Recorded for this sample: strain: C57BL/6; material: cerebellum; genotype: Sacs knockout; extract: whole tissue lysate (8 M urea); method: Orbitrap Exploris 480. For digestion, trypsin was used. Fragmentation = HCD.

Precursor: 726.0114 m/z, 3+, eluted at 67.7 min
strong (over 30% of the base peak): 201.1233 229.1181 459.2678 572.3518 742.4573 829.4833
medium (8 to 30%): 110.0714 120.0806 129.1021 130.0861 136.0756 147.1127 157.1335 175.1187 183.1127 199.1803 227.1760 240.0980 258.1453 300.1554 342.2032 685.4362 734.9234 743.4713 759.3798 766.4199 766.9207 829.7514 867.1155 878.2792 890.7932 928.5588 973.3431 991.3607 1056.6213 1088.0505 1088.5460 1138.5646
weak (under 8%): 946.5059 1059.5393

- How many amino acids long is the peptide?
  It has 19 residues.

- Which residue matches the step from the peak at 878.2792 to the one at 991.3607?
  It works out to 113.0815, which fits leucine or isoleucine (L/I) (residue mass 113.0841).

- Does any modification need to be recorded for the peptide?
  Yes, record oxidation on M4.

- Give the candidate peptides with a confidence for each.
  ENEM[+15.9949]DENLEQVSGIIGNLR (secure)

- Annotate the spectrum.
  175.1187,y1
459.2678,y4
572.3518,y5
685.4362,y6
742.4573,y7
829.4833,y8
928.5588,y9
1056.6213,y10
878.2792,b7
991.3607,b8
258.1453,int SGI

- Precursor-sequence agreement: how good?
  m/z calculated: 726.0111. Resulting error: +0.5 ppm.